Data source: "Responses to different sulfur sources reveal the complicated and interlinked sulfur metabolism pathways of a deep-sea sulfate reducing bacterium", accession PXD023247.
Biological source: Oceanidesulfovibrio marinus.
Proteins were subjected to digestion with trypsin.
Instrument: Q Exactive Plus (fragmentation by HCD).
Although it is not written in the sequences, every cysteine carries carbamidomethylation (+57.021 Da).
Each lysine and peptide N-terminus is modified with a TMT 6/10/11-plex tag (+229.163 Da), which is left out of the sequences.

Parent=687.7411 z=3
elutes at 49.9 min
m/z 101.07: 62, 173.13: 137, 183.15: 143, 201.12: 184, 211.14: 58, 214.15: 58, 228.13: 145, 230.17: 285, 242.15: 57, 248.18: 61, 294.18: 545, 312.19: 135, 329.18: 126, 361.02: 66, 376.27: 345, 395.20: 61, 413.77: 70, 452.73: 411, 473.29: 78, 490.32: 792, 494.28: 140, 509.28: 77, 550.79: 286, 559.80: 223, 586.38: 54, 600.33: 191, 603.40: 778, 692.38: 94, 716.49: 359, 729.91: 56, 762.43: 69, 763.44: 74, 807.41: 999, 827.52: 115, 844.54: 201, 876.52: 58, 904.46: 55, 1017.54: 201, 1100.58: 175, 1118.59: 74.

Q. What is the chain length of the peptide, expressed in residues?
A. Its length is 14 residues.

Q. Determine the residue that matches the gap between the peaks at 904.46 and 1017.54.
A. A gap of 113.08 fits leucine or isoleucine (L/I), residue mass 113.08.

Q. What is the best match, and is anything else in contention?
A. YTPTDPITVQLLNK (confident)

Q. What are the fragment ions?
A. 376.27 -> y(1); 490.32 -> y(2); 603.40 -> y(3); 716.49 -> y(4); 844.54 -> y(5); 494.28 -> b(2); 692.38 -> b(4); 807.41 -> b(5); 904.46 -> b(6); 1017.54 -> b(7); 1118.59 -> b(8); 473.29 -> y(2)-NH3; 586.38 -> y(3)-NH3; 827.52 -> y(5)-NH3; 1100.58 -> b(8)-H2O; 173.13 -> internal TV-CO; 183.15 -> internal PI-CO; 201.12 -> internal TV; 211.14 -> internal PI; 214.15 -> internal QL-CO; 228.13 -> internal VQ; 242.15 -> internal QL; 294.18 -> internal PIT-H2O; 312.19 -> internal PIT; 329.18 -> internal TVQ; 101.07 -> imm Q; 230.17 -> tag ion